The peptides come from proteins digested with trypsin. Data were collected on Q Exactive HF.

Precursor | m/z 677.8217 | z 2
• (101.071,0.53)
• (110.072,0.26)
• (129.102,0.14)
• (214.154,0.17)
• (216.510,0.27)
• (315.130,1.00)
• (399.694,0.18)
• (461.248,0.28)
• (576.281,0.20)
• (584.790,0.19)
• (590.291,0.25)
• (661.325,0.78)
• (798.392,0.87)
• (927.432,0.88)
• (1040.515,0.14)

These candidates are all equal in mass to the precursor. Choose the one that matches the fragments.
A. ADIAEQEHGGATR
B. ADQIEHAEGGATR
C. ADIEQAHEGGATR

Pick B, ADQIEHAEGGATR.

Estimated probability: 0.99
Annotated peaks: Q immonium at 101.071, H immonium at 110.072, b3 at 315.130, y8++ at 399.694, y5 at 461.248, y11-NH3++ at 576.281, y11++ at 584.790, y6 at 590.291, y7 at 661.325, y8 at 798.392, y9 at 927.432, y10 at 1040.515